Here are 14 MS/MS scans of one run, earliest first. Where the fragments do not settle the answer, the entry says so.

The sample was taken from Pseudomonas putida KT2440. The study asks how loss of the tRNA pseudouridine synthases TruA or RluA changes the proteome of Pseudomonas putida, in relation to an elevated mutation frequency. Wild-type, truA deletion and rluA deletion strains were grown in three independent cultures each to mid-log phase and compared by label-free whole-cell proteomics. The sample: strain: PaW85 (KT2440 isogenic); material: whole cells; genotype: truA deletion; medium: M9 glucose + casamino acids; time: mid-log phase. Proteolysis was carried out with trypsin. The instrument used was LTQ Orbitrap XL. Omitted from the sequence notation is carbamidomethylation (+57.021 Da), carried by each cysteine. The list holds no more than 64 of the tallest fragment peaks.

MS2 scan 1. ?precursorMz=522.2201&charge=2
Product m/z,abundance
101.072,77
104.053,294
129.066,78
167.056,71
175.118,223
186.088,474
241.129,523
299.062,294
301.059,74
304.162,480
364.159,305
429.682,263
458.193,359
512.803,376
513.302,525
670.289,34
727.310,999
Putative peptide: GAGMGGGHDER
Match probability: 99%
Could also be: n/a
Organism: Pseudomonas putida
Precursor neutral mass: 1042.426 Da
Order taken from the database: G1-A2, G6-D9
Peak labels: 727.310: y7, 304.162: y2, 186.088: b3, 458.193: y9++, 364.159: y7++, 104.053: M immonium, 429.682: y8++, 175.118: y1, 129.066: b2, 101.072: a2, 670.289: y6

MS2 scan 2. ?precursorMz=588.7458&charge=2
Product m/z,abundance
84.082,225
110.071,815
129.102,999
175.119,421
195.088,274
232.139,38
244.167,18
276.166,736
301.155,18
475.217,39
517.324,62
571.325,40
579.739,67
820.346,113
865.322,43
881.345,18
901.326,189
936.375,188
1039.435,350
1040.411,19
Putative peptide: HGTCLCGDTR
Match probability: 99%
Could also be: n/a
Organism: Pseudomonas putida
Precursor neutral mass: 1175.477 Da
Order taken from the database: T3-D8
Peak labels: 110.071: H immonium, 276.166: y2, 175.119: y1, 1039.435: y9, 195.088: b2, 901.326: b8, 579.739: precursor-H2O++

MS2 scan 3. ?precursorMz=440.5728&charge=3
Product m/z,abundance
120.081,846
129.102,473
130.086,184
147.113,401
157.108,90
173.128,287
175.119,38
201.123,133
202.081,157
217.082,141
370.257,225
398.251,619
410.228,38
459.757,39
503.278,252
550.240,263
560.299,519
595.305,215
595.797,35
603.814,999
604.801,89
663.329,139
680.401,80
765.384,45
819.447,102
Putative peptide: LSNSVSRPFGGAK
Match probability: 99%
Could also be: n/a
Organism: Pseudomonas putida
Precursor neutral mass: 1318.697 Da
Order taken from the database: S6-A12
Peak labels: 603.814: y12++, 120.081: F immonium, 560.299: y11++, 129.102: y1-H2O, 147.113: y1, 173.128: a2, 503.278: y10++, 595.305: y12-NH3++, 130.086: y1-NH3, 202.081: internal SN, 201.123: b2, 819.447: y8, 459.757: y9++, 410.228: y8++

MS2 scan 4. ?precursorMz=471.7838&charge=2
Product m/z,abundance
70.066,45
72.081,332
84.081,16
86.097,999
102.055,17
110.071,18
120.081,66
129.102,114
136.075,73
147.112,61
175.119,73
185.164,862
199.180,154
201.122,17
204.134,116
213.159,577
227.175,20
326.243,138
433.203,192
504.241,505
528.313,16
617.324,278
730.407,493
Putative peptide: LVLIAGGDGK
Match probability: 98%
Could also be: n/a
Organism: Pseudomonas putida
Precursor neutral mass: 941.553 Da
Order taken from the database: L1-V2, G6-D8
Peak labels: 86.097: L/I immonium, 185.164: a2, 213.159: b2, 504.241: y6, 730.407: y8, 72.081: V immonium, 617.324: y7, 433.203: y5, 199.180: internal LI-CO, 326.243: b3, 204.134: y2, 129.102: y1-H2O, 147.112: y1, 227.175: internal LI, 84.081: K-NH3 immonium

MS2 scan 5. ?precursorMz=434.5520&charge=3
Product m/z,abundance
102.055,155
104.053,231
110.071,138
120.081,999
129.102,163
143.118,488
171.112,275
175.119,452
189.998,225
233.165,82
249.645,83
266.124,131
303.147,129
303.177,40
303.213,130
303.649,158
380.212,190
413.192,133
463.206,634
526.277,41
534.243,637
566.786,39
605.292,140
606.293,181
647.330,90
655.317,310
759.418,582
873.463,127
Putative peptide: GAHFIELACQR
Match probability: 99%
Could also be: n/a
Organism: Pseudomonas putida
Precursor neutral mass: 1300.634 Da
Order taken from the database: G1-H3
Peak labels: 120.081: F immonium, 534.243: y4, 463.206: y3, 175.119: y1, 655.317: b6, 102.055: E immonium, 110.071: H immonium, 413.192: b4, 266.124: b3, 647.330: y5, 526.277: b5, 303.177: y2

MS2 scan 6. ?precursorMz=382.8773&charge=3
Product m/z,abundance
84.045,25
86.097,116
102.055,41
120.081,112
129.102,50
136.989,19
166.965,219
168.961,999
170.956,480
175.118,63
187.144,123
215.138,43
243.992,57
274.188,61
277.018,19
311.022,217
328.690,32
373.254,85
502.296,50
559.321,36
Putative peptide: TLFEPGEVVR
Match probability: 99%
Could also be: n/a
Organism: Pseudomonas putida
Precursor neutral mass: 1145.610 Da
Order taken from the database: T1-L2, F3-E4
Peak labels: 187.144: a2, 86.097: L/I immonium, 120.081: F immonium, 373.254: y3, 175.118: y1, 274.188: y2, 502.296: y4, 215.138: b2, 102.055: E immonium, 559.321: y5, 328.690: y6++, 84.045: E-H2O immonium

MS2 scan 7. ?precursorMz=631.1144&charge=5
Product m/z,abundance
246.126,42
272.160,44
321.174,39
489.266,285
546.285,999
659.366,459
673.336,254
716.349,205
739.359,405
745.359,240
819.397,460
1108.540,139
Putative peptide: TVAVHSTADRELMHLGLADESVCIGPASSK
Match probability: 90%
Could also be: n/a
Organism: Pseudomonas putida
Precursor neutral mass: 3150.536 Da
Order taken from the database: T1-A3, V4-D19, P26-A27, S28-K30
Peak labels: 546.285: y6, 819.397: y8, 659.366: y7, 489.266: y5, 673.336: b19+++, 745.359: b21+++, 716.349: b20+++, 1108.540: b21-H2O++, 272.160: b3, 321.174: y3

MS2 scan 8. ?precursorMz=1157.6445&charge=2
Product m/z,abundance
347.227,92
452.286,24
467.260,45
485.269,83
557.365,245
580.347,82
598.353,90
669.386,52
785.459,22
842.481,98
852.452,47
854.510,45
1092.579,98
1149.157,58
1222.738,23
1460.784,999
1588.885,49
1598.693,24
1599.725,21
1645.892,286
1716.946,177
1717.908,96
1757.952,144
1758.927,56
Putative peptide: ALAQTLAGKPTAVSYGPMPITVK
Match probability: 90%
Could also be: n/a
Organism: Pseudomonas putida
Precursor neutral mass: 2313.274 Da
Order taken from the database: A1-T5, P10-V13, S14-Y15, P17-M18, P19-I20, T21-K23
Peak labels: 1460.784: y14, 1645.892: y16, 557.365: y5, 1716.946: y17, 1757.952: b18, 1092.579: y10, 842.481: y8, 347.227: y3, 598.353: b6, 485.269: b5, 580.347: b6-H2O, 669.386: b7, 1588.885: y15, 467.260: b5-H2O, 854.510: b9, 1222.738: b13, 785.459: y7

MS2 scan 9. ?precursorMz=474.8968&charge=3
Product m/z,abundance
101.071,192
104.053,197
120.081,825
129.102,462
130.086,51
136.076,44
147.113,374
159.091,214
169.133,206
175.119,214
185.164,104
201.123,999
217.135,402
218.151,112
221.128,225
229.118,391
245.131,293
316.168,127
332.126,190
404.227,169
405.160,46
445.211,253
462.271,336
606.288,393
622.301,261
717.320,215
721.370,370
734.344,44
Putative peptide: LMAEMLQSDWAK
Match probability: 75%
Could also be: LMAEMIQSDWAK - 25%
Precursor neutral mass: 1421.669 Da
Peak labels, assuming the first: 201.123: y2-NH3, 129.102: y1-H2O, 217.135: a2, 606.288: y5, 147.113: y1, 245.131: b2, 445.211: b4, 717.320: y6-NH3, 159.091: W immonium, 104.053: M immonium, 101.071: Q immonium, 332.126: internal MAE, 404.227: y3, 316.168: b3, 218.151: y2, 130.086: y1-NH3, 734.344: y6

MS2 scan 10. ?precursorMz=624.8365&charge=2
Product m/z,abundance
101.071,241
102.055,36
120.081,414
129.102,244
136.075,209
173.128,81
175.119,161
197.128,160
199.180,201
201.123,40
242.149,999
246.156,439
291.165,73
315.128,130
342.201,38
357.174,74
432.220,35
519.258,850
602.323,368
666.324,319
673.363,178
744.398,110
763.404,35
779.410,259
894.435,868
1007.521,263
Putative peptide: GALIDLFPMGSK
Match probability: 99%
Could also be: n/a
Organism: Pseudomonas putida
Precursor neutral mass: 1247.658 Da
Order taken from the database: G1-L3, P8-M9, G10-K12
Peak labels: 242.149: b3, 894.435: y8, 519.258: y5, 120.081: F immonium, 666.324: y6, 1007.521: y9, 779.410: y7, 129.102: y1-H2O, 101.071: a2, 291.165: y3, 342.201: internal LID
Apparently also in the isolation window: DAQVQLAALSEAAGLADAR (3+, m/z 623.99): 175.119: y1, 246.156: y2, 315.128: b3, 432.220: y4, 602.323: y6, 673.363: y7, 744.398: y8

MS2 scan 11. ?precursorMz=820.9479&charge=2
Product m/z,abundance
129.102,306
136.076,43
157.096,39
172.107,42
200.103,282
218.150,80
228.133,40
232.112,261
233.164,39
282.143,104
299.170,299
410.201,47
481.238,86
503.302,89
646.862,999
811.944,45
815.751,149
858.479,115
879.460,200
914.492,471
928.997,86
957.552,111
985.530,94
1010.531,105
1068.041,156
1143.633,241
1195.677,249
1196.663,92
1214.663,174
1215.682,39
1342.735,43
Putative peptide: QAVQAWVNQLWVAK
Match probability: 99%
Could also be: n/a
Organism: Pseudomonas putida
Precursor neutral mass: 1639.881 Da
Order taken from the database: Q1-A2, N8-L10, W11-V12, A13-K14
Peak labels: 129.102: y1-H2O, 299.170: b3, 200.103: b2, 1143.633: y9, 879.460: b8-H2O, 1214.663: y10, 858.479: y7, 957.552: y8, 282.143: b3-NH3, 503.302: y4, 481.238: b5-NH3, 218.150: y2, 410.201: b4-NH3, 811.944: precursor-H2O++, 1342.735: y11, 172.107: a2

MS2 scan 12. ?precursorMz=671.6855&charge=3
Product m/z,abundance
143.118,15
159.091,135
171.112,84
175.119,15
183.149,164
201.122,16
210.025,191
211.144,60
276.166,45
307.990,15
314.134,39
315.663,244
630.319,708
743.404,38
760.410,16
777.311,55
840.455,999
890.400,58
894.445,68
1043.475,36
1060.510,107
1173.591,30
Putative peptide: LGLPTDYWNLPLPQETR
Match probability: 90%
Could also be: n/a
Organism: Pseudomonas putida
Precursor neutral mass: 2012.035 Da
Order taken from the database: L1-G2, L3-N9, P13-E15
Peak labels: 840.455: y7, 630.319: y5, 315.663: y5++, 183.149: internal LP-CO, 159.091: W immonium, 1060.510: b9, 171.112: b2, 211.144: internal LP, 276.166: y2, 314.134: internal PTD, 743.404: y6, 1043.475: b9-NH3, 1173.591: b10, 175.119: y1, 143.118: a2

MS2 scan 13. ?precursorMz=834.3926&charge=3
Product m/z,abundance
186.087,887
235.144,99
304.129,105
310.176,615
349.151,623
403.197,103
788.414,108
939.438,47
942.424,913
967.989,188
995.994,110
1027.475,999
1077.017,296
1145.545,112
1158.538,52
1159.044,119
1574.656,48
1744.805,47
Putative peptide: ANYVGLPCVDRYIFGYGMDYK
Match probability: 90%
Could also be: n/a
Organism: Pseudomonas putida
Precursor neutral mass: 2500.156 Da
Order taken from the database: A1-N2, G5-L6, P7-D19, Y20-K21
Peak labels: 1027.475: y17++, 942.424: y15++, 186.087: b2, 349.151: b3, 310.176: y2, 1077.017: y18++, 1159.044: y19++ iso1, 1158.538: y19++

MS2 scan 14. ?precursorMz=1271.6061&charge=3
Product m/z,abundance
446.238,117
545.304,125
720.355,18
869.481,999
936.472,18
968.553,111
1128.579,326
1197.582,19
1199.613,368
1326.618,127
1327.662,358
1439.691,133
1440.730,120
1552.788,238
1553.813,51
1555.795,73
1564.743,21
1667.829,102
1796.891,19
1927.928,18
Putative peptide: AISLHGLEDNFELLDQMSDEDIQACVPQVVEAAR
Match probability: 90%
Could also be: n/a
Organism: Pseudomonas putida
Precursor neutral mass: 3811.796 Da
Order taken from the database: A1-D9, N10-F11, Q16-E20, P27-V29, E31-R34
Peak labels: 869.481: y8, 1199.613: y11, 1327.662: y12, 1128.579: y10, 1552.788: b14, 1439.691: b13, 1326.618: b12, 545.304: y5, 1440.730: y13, 446.238: y4, 968.553: y9, 1667.829: b15, 1555.795: y14, 1197.582: b11, 720.355: b13++, 936.472: b9